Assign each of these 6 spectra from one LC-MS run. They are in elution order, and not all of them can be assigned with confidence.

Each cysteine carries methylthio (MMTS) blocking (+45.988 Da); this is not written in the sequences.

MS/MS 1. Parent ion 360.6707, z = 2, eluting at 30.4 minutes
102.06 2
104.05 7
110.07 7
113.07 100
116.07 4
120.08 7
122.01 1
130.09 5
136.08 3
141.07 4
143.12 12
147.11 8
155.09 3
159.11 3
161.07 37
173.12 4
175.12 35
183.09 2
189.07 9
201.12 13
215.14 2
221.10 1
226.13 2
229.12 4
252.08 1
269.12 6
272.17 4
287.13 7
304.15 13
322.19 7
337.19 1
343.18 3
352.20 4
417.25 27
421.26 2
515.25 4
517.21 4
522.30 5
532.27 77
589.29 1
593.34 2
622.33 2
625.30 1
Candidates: not identified

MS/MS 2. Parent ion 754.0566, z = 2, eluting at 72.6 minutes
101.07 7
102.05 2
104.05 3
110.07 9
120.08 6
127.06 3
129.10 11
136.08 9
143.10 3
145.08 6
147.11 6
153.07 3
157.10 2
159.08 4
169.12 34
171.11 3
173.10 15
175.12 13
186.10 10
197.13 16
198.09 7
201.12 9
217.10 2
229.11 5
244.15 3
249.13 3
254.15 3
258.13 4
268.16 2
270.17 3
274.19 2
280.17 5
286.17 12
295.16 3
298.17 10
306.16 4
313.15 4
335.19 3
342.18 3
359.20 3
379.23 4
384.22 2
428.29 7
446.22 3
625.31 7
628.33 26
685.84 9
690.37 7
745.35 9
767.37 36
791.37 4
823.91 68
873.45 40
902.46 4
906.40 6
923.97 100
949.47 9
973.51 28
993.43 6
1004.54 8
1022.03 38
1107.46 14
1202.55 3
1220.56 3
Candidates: unknown

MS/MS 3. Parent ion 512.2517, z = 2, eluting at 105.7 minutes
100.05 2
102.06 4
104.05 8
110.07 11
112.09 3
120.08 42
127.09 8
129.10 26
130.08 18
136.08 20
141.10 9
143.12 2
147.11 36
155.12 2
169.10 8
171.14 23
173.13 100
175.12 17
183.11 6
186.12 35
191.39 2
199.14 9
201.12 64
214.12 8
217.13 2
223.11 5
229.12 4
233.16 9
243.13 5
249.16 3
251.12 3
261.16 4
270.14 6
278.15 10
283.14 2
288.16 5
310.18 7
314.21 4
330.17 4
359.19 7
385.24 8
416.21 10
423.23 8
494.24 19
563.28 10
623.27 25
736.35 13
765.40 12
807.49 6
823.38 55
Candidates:
#1 SLSLECLGR [0.60]
#2 anything else [0.40]
Peak identities:
Imm-E 102.06
Imm-R-17 112.09
a2 173.13
y1 175.12
b2-18 183.11
b2 201.12
internal LE 243.13
b3-18 270.14
b3 288.16
internal LSL 314.21
internal SLE 330.17
y5 623.27
y6 736.35
y7 823.38

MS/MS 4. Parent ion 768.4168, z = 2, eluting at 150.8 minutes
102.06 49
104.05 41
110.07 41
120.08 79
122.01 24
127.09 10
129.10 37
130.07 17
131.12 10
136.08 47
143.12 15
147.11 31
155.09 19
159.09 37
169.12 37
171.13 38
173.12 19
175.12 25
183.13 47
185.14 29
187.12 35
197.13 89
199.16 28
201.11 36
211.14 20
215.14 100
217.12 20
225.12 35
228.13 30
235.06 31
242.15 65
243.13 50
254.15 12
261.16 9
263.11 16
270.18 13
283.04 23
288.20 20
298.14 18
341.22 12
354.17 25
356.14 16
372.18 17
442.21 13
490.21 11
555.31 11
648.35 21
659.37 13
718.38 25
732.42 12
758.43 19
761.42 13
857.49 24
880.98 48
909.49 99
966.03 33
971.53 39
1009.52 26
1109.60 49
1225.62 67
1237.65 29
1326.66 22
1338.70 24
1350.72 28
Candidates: unidentified

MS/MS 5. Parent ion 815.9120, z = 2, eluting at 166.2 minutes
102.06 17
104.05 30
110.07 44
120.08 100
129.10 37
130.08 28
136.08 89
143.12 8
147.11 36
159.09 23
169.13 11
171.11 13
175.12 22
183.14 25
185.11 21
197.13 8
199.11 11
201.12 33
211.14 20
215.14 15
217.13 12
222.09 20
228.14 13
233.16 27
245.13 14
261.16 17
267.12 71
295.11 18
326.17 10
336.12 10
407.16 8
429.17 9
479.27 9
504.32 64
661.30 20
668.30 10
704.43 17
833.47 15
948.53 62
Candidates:
#1 MYENFIESLPFLK [0.80]
#2 anything else [0.20]
Peak identities:
Imm-E 102.06
Imm-M 104.05
Imm-F 120.08
y1-18 129.10
Imm-Y 136.08
y1 147.11
internal LP 211.14
a2 267.12
b2 295.11
internal YEN 407.16
y4 504.32
y6 704.43
y7 833.47

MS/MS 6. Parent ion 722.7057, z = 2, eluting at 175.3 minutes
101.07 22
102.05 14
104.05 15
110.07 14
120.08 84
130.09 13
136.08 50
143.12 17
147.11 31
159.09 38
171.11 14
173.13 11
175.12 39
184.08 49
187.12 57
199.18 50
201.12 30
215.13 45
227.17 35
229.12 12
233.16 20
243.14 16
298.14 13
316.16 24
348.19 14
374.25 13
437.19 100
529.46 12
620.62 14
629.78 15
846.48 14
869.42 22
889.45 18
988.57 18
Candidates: not identified

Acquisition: Organism: Gallus gallus. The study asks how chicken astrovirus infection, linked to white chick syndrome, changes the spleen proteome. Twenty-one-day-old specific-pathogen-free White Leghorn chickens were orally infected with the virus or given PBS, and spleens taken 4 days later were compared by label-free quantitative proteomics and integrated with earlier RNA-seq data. Enzymatic digestion was performed using trypsin. Which instrument? Q Exactive.